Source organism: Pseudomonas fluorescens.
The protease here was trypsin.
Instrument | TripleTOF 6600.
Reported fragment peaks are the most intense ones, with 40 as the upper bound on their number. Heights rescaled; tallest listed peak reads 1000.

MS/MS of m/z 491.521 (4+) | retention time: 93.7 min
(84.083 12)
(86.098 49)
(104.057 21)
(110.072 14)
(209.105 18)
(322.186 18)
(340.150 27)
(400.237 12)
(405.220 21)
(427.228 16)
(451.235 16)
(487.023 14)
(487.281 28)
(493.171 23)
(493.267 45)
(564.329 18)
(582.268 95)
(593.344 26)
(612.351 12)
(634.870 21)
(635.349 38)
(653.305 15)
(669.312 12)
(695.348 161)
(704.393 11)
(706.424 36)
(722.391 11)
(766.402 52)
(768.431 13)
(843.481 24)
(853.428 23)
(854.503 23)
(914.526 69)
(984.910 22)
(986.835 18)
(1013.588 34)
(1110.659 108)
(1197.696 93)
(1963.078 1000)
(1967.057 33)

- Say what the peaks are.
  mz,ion
695.348,b6
1110.659,y9
582.268,b5
1197.696,y10
914.526,y7
766.402,b7
86.098,immonium L/I
706.424,y5
1013.588,y8
340.150,b3
593.344,y4
843.481,y6
853.428,b8
634.870,y11++
322.186,internal AHI
487.023,p-H2O++++
110.072,immonium H
704.393,internal PVAHIW

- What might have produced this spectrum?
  {"MAHIELASPVAHIWFLK": "99%"}

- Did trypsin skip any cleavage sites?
  None present.